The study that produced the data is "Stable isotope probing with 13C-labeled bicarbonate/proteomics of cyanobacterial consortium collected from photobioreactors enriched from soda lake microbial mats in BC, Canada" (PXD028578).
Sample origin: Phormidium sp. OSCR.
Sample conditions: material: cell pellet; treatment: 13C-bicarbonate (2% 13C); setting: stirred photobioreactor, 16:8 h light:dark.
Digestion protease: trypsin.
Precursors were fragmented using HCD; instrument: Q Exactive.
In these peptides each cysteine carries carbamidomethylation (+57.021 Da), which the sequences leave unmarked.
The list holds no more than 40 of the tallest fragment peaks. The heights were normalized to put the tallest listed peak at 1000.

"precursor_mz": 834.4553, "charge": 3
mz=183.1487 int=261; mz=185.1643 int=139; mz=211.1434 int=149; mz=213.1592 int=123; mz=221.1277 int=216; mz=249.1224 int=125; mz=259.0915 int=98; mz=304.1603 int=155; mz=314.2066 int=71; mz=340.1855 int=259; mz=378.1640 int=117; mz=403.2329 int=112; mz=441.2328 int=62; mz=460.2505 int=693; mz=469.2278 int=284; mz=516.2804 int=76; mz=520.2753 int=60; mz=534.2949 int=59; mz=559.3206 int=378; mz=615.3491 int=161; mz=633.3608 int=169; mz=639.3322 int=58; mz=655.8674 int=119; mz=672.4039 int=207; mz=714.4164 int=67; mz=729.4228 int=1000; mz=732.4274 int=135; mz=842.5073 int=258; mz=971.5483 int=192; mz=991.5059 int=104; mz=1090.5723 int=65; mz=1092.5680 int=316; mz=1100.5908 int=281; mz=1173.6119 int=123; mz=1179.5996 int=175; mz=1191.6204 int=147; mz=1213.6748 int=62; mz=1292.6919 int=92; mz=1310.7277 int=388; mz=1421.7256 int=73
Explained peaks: y2 +RE (304.1603); y3 +V (403.2329); y4 +G (460.2505); y5 +V (559.3206); y6 +L (672.4039); y7 +G (729.4228); y8 +I (842.5073); y9 +E (971.5483); y10 +E (1100.5908); y11 +I (1213.6748); y12 +P (1310.7277); y12(2+) (655.8674); b2 +LV (213.1592); b3 +T (314.2066); b5 +YG (534.2949); b6 +V (633.3608); b7 +V (732.4274); b10 +SGD (991.5059); b11 +V (1090.5723); b12 +T (1191.6204); b5-18 (516.2804); b6-18 (615.3491); b7-18 (714.4164); b12-18 (1173.6119); a2 (185.1643); internal-PI-28 (183.1487); internal-PI (211.1434); internal-EE (259.0915); internal-PIE (340.1855); internal-TPIE (441.2328); internal-PIEE (469.2278); internal-PIEEIG (639.3322)
First choice: LVTYGVVSGDVTPIEEIGLVGVRE (99%)
Molecular formula: C112H185N27O37
Theoretical neutral mass: 2500.3425 Da
Precursor error: +0.6 ppm
Bonds covered: 18 of 23
Order not fixed by the main ion series: L1-V2, Y4-G5, S8-D10, R23-E24